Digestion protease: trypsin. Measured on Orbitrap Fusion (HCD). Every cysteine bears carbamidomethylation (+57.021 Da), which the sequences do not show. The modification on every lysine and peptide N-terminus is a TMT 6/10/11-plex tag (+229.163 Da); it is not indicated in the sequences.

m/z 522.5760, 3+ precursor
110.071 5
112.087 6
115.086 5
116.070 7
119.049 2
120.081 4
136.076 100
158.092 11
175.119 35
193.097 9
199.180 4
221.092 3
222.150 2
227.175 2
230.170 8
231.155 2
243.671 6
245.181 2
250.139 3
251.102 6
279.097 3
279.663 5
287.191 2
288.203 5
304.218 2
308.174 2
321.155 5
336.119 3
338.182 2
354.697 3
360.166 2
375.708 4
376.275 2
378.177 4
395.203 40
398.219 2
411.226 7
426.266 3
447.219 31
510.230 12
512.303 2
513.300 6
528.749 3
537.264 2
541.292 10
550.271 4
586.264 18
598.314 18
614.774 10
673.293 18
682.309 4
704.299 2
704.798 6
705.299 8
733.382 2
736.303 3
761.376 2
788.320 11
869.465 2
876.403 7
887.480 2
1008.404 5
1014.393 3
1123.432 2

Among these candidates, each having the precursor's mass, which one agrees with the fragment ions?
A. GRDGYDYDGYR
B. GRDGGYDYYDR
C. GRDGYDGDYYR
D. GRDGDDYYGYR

A - GRDGYDYDGYR.

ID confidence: secure
What each peak is:
112.087  imm(R-NH3)
136.076  imm(Y)
158.092  y1-NH3
175.119  y1
193.097  internal-GY-CO
221.092  internal-GY
222.150  b2++
230.170  tag ion
251.102  internal-YD-CO
279.097  internal-YD
279.663  b3++
287.191  b1
308.174  b4++
321.155  y2-NH3
336.119  internal-DGY
338.182  y2
378.177  y3-NH3
395.203  y3
426.266  b2-NH3
447.219  b6++
510.230  y4
528.749  b7++
541.292  b3-NH3
586.264  b8++
598.314  b4-NH3
614.774  b9++
673.293  y5
761.376  b5-NH3
788.320  y6
876.403  b6-NH3
1008.404  y8
1123.432  y9